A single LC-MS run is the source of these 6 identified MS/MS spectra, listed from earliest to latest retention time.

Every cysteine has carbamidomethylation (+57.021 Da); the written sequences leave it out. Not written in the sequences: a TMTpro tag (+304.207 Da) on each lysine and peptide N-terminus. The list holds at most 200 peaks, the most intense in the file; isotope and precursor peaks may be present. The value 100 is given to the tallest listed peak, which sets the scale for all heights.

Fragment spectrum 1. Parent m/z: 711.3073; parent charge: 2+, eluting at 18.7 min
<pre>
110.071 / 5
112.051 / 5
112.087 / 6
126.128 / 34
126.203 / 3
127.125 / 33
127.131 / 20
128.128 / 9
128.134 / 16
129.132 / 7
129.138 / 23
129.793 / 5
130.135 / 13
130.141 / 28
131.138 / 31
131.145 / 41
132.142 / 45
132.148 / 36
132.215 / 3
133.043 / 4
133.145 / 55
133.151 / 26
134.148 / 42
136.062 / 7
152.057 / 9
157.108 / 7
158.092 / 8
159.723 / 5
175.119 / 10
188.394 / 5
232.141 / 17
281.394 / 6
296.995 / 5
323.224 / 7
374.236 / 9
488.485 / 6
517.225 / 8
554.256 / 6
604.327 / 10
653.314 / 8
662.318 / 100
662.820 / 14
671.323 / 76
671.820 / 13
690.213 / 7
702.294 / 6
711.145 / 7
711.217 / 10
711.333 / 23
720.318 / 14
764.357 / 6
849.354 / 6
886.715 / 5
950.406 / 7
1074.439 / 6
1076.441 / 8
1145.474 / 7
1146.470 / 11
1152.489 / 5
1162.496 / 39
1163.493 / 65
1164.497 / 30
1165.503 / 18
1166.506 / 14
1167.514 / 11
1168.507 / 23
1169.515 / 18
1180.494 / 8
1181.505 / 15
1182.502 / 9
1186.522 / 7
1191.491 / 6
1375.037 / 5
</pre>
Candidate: S[+79.9663]TECAQEGR 98%
From protein: Germinal-center associated nuclear protein (MCM3AP, O60318)
Fragment matches: 112.09 (immonium R-NH3) | 126.13 (tag reporter) | 127.13 (tag reporter) | 127.13 (tag reporter) | 128.13 (tag reporter) | 128.13 (tag reporter) | 129.13 (tag reporter) | 129.14 (tag reporter) | 130.14 (tag reporter) | 130.14 (tag reporter) | 131.14 (tag reporter) | 131.15 (tag reporter) | 132.14 (tag reporter) | 132.15 (tag reporter) | 133.04 (immonium C(cam)) | 133.15 (tag reporter) | 133.15 (tag reporter) | 134.15 (tag reporter) | 157.11 (y1-H2O) | 158.09 (y1-NH3) | 175.12 (y1) | 232.14 (y2) | 604.33 (b3-H3PO4) | 662.32 (p-H3PO4²⁺) | 662.82 (p-H3PO4²⁺+i) | 702.29 (b3) | 720.32 (y6) | 764.36 (b4-H3PO4) | 849.35 (y7) | 950.41 (y8)

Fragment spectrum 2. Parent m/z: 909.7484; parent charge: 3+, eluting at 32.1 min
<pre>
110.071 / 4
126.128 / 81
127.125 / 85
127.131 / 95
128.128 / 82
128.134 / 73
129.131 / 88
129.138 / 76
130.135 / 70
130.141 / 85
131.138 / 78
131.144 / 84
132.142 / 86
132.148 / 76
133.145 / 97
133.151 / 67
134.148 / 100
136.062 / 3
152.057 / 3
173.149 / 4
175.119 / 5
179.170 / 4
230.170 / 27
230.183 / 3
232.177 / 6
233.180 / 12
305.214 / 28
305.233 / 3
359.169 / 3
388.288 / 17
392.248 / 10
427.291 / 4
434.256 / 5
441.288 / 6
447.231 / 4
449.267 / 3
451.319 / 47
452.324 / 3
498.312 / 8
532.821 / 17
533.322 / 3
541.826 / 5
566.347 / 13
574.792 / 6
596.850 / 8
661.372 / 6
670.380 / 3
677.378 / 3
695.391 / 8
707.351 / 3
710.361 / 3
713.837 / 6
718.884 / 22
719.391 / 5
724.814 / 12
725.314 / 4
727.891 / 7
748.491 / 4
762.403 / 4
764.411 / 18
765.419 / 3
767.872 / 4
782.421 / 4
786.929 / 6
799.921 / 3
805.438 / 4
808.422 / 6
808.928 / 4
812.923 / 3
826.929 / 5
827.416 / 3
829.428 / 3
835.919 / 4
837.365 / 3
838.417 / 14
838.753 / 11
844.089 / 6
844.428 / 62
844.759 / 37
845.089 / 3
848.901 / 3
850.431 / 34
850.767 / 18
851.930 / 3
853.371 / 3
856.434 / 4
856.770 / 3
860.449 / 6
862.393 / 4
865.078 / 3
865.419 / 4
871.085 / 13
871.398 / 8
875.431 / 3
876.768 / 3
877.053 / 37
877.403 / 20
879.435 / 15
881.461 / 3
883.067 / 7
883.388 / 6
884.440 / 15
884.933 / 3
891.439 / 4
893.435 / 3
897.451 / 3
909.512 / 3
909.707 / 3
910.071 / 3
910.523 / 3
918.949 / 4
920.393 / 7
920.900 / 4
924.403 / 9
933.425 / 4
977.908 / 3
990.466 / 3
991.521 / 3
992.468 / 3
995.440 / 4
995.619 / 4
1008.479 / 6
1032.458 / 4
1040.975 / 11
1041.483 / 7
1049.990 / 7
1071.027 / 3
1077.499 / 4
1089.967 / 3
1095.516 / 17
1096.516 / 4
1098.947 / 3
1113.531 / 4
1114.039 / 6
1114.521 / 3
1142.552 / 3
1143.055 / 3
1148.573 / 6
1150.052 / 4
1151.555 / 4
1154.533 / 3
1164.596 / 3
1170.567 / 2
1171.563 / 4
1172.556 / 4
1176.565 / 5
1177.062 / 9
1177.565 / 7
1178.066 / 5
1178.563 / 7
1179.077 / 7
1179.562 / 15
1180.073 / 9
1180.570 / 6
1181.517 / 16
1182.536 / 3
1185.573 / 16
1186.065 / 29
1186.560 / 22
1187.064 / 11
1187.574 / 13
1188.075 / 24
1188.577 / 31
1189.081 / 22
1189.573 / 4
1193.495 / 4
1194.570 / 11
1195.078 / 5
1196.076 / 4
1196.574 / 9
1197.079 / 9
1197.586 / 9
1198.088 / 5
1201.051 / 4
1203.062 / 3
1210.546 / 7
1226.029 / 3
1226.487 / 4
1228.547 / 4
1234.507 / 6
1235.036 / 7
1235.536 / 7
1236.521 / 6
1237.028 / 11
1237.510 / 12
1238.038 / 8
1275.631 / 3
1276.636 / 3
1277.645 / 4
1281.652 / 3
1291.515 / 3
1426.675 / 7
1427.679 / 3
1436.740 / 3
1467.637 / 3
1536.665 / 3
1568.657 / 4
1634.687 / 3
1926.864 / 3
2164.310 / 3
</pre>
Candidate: SGKNS[+79.9663]QEDSEDS[+79.9663]EDK 99%
From protein: Nuclear ubiquitous casein and cyclin-dependent kinase substrate 1 (NUCKS1, Q9H1E3)
Fragment matches: 126.13 (tag reporter) | 127.13 (tag reporter) | 127.13 (tag reporter) | 128.13 (tag reporter) | 128.13 (tag reporter) | 129.13 (tag reporter) | 129.14 (tag reporter) | 130.14 (tag reporter) | 130.14 (tag reporter) | 131.14 (tag reporter) | 131.14 (tag reporter) | 132.14 (tag reporter) | 132.15 (tag reporter) | 133.15 (tag reporter) | 133.15 (tag reporter) | 134.15 (tag reporter) | 305.21 (whole tag) | 392.25 (b1) | 441.29 (b3²⁺) | 449.27 (b2) | 451.32 (y1) | 452.32 (y1+i) | 498.31 (b4²⁺) | 532.82 (b5-H3PO4²⁺) | 533.32 (b5-H3PO4²⁺+i) | 566.35 (y2) | 596.85 (b6-H3PO4²⁺) | 661.37 (b7-H3PO4²⁺) | 677.38 (y3-H2O) | 695.39 (y3) | 710.36 (b7²⁺) | 718.88 (b8-H3PO4²⁺) | 719.39 (b8-H3PO4²⁺+i) | 762.40 (b9-H3PO4²⁺) | 764.41 (y4-H3PO4) | 765.42 (y4-H3PO4+i) | 767.87 (b8²⁺) | 826.93 (b10-H3PO4²⁺) | 862.39 (y4) | 879.44 (y5-H3PO4) | 884.44 (b11-H3PO4²⁺) | 933.43 (b11²⁺) | 995.62 (b4) | 1008.48 (y6-H3PO4) | 1032.46 (b13-H3PO4²⁺) | 1089.97 (b14-H3PO4²⁺) | 1095.52 (y7-H3PO4) | 1096.52 (y7-H3PO4+i) | 1193.50 (y7) | 1210.55 (y8-H3PO4) | 1291.52 (y8-NH3) | 1436.74 (b8-H3PO4) | 1467.64 (y10-H3PO4)

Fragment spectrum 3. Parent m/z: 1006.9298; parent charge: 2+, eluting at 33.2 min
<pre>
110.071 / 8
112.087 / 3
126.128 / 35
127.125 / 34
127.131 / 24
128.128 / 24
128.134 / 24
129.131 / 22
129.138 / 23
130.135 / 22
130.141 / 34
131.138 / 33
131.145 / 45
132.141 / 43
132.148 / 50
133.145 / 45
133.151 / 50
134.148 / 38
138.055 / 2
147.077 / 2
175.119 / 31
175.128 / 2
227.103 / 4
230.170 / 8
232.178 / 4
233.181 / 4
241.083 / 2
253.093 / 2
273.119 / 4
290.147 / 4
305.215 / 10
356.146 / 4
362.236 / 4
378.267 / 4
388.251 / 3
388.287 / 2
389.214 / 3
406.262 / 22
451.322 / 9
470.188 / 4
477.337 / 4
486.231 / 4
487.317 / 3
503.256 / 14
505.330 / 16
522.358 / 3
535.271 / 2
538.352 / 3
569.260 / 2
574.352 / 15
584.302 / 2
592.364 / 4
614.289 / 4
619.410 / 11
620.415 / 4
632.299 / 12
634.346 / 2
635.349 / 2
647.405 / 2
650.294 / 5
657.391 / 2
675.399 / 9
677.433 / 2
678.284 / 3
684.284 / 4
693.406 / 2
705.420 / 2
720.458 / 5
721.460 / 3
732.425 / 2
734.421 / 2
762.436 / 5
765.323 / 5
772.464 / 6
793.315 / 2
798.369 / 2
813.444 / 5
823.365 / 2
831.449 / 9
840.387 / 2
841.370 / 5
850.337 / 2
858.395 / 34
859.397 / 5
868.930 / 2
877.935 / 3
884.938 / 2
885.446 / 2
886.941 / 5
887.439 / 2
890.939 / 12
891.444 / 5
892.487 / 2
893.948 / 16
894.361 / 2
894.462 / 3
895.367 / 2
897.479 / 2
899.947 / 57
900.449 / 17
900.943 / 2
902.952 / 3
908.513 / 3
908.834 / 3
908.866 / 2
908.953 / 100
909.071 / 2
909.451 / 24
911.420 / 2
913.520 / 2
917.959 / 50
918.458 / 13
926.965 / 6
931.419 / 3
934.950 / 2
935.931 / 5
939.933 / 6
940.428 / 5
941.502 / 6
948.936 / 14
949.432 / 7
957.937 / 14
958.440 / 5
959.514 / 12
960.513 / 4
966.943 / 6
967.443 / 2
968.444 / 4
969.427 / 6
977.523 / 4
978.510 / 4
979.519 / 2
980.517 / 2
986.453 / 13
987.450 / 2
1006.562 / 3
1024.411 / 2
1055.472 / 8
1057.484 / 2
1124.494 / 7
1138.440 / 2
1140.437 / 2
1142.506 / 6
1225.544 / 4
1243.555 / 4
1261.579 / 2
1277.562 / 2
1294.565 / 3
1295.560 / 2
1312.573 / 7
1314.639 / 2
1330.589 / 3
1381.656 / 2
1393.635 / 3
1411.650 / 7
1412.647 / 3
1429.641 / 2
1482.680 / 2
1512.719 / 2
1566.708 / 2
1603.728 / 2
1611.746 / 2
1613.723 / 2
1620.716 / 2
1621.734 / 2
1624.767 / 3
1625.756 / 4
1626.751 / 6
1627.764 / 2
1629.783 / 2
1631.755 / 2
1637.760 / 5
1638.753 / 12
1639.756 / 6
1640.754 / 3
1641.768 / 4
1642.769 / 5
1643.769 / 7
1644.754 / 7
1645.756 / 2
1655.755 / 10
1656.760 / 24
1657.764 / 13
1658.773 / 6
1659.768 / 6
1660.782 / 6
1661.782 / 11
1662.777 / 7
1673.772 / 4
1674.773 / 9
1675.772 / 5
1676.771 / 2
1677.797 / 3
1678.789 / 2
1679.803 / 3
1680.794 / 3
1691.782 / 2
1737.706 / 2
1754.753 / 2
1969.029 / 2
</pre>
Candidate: TVS[+79.9663]TSS[+79.9663]QPEENVDR 90%; TVST[+79.9663]SS[+79.9663]QPEENVDR 5%
The doubt is over which residue is modified.
From protein: Tyrosine-protein kinase ABL2 (ABL2, P42684)
Fragment matches for the first candidate: 112.09 (immonium R-NH3) | 126.13 (tag reporter) | 127.13 (tag reporter) | 127.13 (tag reporter) | 128.13 (tag reporter) | 128.13 (tag reporter) | 129.13 (tag reporter) | 129.14 (tag reporter) | 130.14 (tag reporter) | 130.14 (tag reporter) | 131.14 (tag reporter) | 131.15 (tag reporter) | 132.14 (tag reporter) | 132.15 (tag reporter) | 133.15 (tag reporter) | 133.15 (tag reporter) | 134.15 (tag reporter) | 175.12 (y1) | 273.12 (y2-NH3) | 290.15 (y2) | 305.22 (whole tag) | 356.15 (int. PEE) | 378.27 (a1) | 389.21 (y3) | 406.26 (b1) | 470.19 (int. PEEN) | 477.34 (a2) | 486.23 (y4-NH3) | 487.32 (b2-H2O) | 503.26 (y4) | 505.33 (b2) | 569.26 (int. PEENV) | 574.35 (b3-H3PO4) | 614.29 (y5-H2O) | 632.30 (y5) | 675.40 (b4-H3PO4) | 684.28 (int. PEENVD) | 762.44 (b5-H3PO4) | 840.39 (y7-H2O) | 841.37 (y7-NH3) | 858.40 (y7) | 859.40 (y7+i) | 957.94 (p-H3PO4²⁺) | 958.44 (p-H3PO4²⁺+i) | 968.44 (y8-H2O) | 969.43 (y8-NH3) | 986.45 (y8) | 987.45 (y8+i) | 1055.47 (y9-H3PO4) | 1057.48 (b7-H3PO4) | 1138.44 (b7-NH3) | 1142.51 (y10-H3PO4) | 1243.56 (y11-H3PO4)

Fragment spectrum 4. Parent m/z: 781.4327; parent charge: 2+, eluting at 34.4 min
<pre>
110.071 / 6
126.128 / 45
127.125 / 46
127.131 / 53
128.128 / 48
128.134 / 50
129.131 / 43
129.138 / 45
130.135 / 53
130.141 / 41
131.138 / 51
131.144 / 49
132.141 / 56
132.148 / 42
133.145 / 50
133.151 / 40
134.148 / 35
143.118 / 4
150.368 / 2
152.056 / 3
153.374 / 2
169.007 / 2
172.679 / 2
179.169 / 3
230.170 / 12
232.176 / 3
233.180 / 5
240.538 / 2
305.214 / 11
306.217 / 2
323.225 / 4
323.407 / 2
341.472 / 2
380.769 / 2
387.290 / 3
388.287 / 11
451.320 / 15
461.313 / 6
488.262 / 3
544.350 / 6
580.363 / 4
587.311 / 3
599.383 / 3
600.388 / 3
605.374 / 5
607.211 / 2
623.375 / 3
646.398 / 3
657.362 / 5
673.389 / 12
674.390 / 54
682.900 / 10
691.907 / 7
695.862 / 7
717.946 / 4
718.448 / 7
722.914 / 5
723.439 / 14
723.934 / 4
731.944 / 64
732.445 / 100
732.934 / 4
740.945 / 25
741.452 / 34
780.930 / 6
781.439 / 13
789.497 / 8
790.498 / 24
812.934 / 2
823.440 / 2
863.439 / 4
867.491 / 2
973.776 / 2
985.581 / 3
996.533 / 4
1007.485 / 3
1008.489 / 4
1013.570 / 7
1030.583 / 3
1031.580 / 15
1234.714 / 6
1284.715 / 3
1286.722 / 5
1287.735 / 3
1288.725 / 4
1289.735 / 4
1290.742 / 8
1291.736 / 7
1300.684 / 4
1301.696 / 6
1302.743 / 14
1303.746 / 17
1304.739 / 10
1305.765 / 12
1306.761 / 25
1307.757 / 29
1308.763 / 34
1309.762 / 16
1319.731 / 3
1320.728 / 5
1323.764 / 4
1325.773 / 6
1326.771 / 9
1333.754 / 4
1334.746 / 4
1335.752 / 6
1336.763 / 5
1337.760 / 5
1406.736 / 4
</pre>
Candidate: RSGS[+79.9663]PLEK 95%
From protein: Eukaryotic translation initiation factor 4E transporter (EIF4ENIF1, Q9NRA8)
Fragment matches: 126.13 (tag reporter) | 127.13 (tag reporter) | 127.13 (tag reporter) | 128.13 (tag reporter) | 128.13 (tag reporter) | 129.13 (tag reporter) | 129.14 (tag reporter) | 130.14 (tag reporter) | 130.14 (tag reporter) | 131.14 (tag reporter) | 131.14 (tag reporter) | 132.14 (tag reporter) | 132.15 (tag reporter) | 133.15 (tag reporter) | 133.15 (tag reporter) | 134.15 (tag reporter) | 305.21 (whole tag) | 306.22 (whole tag+i) | 451.32 (y1) | 461.31 (b1) | 580.36 (y2) | 605.37 (b3) | 674.39 (b4-H3PO4) | 732.45 (p-H3PO4²⁺) | 781.44 (p²⁺) | 790.50 (y4) | 1013.57 (b7-H3PO4)

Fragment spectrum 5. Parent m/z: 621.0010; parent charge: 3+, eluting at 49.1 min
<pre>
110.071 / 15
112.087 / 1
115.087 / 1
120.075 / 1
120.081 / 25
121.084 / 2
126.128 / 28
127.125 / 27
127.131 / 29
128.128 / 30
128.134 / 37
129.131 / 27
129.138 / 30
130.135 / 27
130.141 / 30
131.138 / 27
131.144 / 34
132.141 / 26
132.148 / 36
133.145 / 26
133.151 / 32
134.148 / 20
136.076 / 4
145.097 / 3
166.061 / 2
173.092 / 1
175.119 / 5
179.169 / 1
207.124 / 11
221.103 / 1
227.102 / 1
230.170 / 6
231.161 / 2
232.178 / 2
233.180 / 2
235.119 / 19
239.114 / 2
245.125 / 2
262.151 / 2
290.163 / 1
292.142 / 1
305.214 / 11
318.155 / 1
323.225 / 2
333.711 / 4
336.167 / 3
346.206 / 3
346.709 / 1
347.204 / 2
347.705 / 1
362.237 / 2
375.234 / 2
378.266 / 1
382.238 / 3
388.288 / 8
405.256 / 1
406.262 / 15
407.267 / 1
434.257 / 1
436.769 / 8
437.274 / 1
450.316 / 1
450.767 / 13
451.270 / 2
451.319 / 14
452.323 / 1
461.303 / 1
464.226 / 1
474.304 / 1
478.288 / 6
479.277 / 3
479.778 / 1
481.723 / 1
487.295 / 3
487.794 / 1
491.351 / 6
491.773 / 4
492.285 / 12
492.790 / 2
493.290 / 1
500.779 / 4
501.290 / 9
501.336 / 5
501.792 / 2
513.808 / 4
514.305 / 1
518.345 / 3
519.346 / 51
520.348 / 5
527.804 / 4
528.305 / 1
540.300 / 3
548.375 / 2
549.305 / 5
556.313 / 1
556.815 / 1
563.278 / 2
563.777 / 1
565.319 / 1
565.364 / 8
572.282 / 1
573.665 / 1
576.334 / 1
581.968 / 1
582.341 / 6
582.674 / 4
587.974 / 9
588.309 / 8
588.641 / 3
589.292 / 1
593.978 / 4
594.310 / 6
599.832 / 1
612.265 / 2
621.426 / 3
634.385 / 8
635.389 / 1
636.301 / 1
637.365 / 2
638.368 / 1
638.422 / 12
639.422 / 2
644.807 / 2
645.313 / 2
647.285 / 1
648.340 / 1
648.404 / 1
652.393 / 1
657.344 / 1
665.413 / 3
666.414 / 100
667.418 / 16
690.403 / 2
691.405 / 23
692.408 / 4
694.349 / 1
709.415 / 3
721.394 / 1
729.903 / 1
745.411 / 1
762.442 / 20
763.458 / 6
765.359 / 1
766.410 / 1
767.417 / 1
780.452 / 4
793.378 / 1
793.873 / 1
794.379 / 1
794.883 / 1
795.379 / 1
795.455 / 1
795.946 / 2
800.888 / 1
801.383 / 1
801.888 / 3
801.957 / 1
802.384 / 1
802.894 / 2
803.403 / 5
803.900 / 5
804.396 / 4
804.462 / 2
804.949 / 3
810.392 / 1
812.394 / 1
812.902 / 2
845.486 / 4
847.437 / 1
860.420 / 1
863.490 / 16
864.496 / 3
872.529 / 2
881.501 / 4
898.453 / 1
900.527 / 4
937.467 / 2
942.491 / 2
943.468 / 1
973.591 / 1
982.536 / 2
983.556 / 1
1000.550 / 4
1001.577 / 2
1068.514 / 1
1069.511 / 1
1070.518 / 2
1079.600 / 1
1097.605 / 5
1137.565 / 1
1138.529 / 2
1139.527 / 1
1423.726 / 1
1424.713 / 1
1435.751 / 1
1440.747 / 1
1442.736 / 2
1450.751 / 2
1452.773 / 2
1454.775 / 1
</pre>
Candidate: TIFPHTAGS[+79.9663]NK 90%; TIFPHT[+79.9663]AGSNK 5%
The doubt is over which residue is modified.
From protein: BAR/IMD domain-containing adapter protein 2-like 1 (BAIAP2L1, Q9UHR4)
Fragment matches for the first candidate: 110.07 (immonium H) | 120.08 (immonium F) | 121.08 (immonium F+i) | 126.13 (tag reporter) | 127.13 (tag reporter) | 127.13 (tag reporter) | 128.13 (tag reporter) | 128.13 (tag reporter) | 129.13 (tag reporter) | 129.14 (tag reporter) | 130.14 (tag reporter) | 130.14 (tag reporter) | 131.14 (tag reporter) | 131.14 (tag reporter) | 132.14 (tag reporter) | 132.15 (tag reporter) | 133.15 (tag reporter) | 133.15 (tag reporter) | 134.15 (tag reporter) | 145.10 (int. TA-CO) | 173.09 (int. TA) | 207.12 (int. PH-CO) | 221.10 (int. HT-H2O) | 235.12 (int. PH) | 239.11 (int. HT) | 305.21 (whole tag) | 318.16 (int. PHT-H2O) | 336.17 (int. PHT) | 346.21 (y4-H3PO4²⁺) | 346.71 (y4-H3PO4²⁺+i) | 378.27 (a1) | 406.26 (b1) | 407.27 (b1+i) | 450.77 (b5²⁺) | 451.27 (b5²⁺+i) | 451.32 (y1) | 452.32 (y1+i) | 464.23 (int. PHTAG) | 491.35 (a2) | 492.29 (b6-H2O²⁺) | 492.79 (b6-H2O²⁺+i) | 493.29 (b6-H2O²⁺+2i) | 500.78 (y7-H3PO4²⁺) | 501.29 (b6²⁺) | 501.34 (b2-H2O) | 501.79 (b6²⁺+i) | 519.35 (b2) | 520.35 (b2+i) | 527.80 (b7-H2O²⁺) | 528.31 (b7-H2O²⁺+i) | 549.31 (y8-H3PO4²⁺) | 556.31 (b8-H2O²⁺) | 556.82 (b8-H2O²⁺+i) | 565.32 (b8²⁺) | 565.36 (y2) | 589.29 (y8-H2O²⁺) | 599.83 (b9-H3PO4²⁺) | 634.39 (y3-H3PO4) | 635.39 (y3-H3PO4+i) | 638.42 (a3) | 639.42 (a3+i) | 648.40 (b3-H2O) | 666.41 (b3) | 667.42 (b3+i) | 691.41 (y4-H3PO4) | 692.41 (y4-H3PO4+i) | 762.44 (y5-H3PO4) | 860.42 (y5) | 863.49 (y6-H3PO4) | 864.50 (y6-H3PO4+i) | 872.53 (a5) | 900.53 (b5) | 983.56 (b6-H2O) | 1000.55 (y7-H3PO4) | 1001.58 (b6) | 1097.61 (y8-H3PO4)

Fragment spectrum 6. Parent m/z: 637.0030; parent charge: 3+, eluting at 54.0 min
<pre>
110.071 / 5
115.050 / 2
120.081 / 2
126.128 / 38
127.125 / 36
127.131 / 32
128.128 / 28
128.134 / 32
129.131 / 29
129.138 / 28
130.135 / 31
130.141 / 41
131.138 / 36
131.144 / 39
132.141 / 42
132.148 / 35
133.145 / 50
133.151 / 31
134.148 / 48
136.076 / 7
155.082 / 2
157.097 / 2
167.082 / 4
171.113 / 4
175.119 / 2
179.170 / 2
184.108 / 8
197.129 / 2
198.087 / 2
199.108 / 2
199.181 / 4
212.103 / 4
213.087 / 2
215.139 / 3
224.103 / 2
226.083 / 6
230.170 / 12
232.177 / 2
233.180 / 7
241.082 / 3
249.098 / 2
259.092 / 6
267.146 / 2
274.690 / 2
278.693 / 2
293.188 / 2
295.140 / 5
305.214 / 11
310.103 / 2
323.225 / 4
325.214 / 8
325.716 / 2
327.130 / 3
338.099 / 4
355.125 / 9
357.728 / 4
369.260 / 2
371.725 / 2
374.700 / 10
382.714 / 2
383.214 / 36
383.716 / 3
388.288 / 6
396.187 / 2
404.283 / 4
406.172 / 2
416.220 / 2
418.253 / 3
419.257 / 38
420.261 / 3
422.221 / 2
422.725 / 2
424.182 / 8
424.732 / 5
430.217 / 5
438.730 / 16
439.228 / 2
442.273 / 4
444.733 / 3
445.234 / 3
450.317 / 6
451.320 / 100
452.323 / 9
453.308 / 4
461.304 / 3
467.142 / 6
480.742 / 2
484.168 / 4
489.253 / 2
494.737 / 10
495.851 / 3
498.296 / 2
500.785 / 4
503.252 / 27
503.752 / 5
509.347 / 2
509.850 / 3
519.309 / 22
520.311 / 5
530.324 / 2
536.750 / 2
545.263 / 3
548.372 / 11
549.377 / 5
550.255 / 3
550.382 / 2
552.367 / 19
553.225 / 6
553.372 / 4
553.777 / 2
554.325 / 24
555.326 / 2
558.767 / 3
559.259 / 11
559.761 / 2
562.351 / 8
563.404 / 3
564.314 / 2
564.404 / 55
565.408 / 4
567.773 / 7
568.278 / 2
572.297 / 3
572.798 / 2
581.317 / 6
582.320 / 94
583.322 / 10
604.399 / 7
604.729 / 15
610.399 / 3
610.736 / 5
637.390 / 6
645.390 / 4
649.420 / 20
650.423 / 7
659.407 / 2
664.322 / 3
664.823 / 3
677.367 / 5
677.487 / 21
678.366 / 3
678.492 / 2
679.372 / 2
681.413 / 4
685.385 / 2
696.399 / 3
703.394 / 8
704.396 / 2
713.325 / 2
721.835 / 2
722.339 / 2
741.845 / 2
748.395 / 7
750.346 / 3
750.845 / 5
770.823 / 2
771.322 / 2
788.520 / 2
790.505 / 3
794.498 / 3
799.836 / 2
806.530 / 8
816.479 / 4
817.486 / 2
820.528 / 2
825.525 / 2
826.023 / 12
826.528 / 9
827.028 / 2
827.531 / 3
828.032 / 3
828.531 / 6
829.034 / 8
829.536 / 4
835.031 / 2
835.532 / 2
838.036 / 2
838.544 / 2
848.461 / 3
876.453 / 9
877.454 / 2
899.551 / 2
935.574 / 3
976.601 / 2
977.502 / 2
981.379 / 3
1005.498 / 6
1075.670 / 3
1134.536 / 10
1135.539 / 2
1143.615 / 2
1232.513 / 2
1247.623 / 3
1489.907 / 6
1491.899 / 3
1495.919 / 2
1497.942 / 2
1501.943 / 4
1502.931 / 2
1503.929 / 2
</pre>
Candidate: NYPS[+79.9663]QEELIK 99%
From protein: Breast cancer type 1 susceptibility protein (BRCA1, P38398)
Fragment matches: 126.13 (tag reporter) | 127.13 (tag reporter) | 127.13 (tag reporter) | 128.13 (tag reporter) | 128.13 (tag reporter) | 129.13 (tag reporter) | 129.14 (tag reporter) | 130.14 (tag reporter) | 130.14 (tag reporter) | 131.14 (tag reporter) | 131.14 (tag reporter) | 132.14 (tag reporter) | 132.15 (tag reporter) | 133.15 (tag reporter) | 133.15 (tag reporter) | 134.15 (tag reporter) | 136.08 (immonium Y) | 241.08 (int. EE-H2O) | 259.09 (int. EE) | 305.21 (whole tag) | 419.26 (b1) | 420.26 (b1+i) | 451.32 (y1) | 452.32 (y1+i) | 554.33 (a2) | 555.33 (a2+i) | 564.31 (b2-H2O) | 564.40 (y2) | 565.41 (y2+i) | 582.32 (b2) | 583.32 (b2+i) | 677.49 (y3) | 678.49 (y3+i) | 748.40 (b4-H3PO4) | 788.52 (y4-H2O) | 806.53 (y4) | 876.45 (b5-H3PO4) | 877.45 (b5-H3PO4+i) | 935.57 (y5) | 1005.50 (b6-H3PO4) | 1134.54 (b7-H3PO4) | 1135.54 (b7-H3PO4+i) | 1232.51 (b7) | 1247.62 (b8-H3PO4)

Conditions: The sample comes from Homo sapiens. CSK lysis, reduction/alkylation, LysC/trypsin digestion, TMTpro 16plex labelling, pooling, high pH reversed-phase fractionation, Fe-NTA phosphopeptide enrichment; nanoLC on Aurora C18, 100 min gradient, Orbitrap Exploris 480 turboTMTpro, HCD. Recorded for this sample: strain: HEC-50B; material: cells; time: 12 days culture; extract: phosphopeptides (Fe-NTA enrichment); mixed conditions: wild type and MAPK14 knockout, 2D monolayer and 3D spheroid; fraction: 1. Digested with trypsin. Peptides were fragmented with HCD and the spectra were recorded on Orbitrap Exploris 480.